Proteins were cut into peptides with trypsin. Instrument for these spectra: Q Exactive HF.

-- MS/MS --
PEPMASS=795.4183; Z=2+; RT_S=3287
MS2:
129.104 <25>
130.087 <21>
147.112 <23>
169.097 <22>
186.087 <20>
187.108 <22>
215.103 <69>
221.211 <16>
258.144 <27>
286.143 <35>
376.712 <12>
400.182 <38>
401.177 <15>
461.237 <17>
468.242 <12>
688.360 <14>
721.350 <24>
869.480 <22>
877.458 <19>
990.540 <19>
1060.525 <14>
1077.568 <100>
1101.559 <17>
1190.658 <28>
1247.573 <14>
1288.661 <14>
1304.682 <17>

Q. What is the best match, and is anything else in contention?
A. VDANISLRPYGQEK (0.99)

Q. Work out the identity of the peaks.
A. 1077.568 (y9); 215.103 (b2); 400.182 (b4); 286.143 (b3); 1190.658 (y10); 258.144 (a3); 129.104 (y1-H2O); 721.350 (y6); 147.112 (y1); 869.480 (b8); 187.108 (a2); 130.087 (y1-NH3); 186.087 (internal AN); 990.540 (y8); 877.458 (y7); 1304.682 (y11); 461.237 (y4); 688.360 (y12^2); 1060.525 (y9-NH3)

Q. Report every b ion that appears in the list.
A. b2, b3, b4 and b8.

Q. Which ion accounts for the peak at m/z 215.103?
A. The ion observed at m/z 215.103 is b2. It represents the first 2 residues (VD), charge 1+.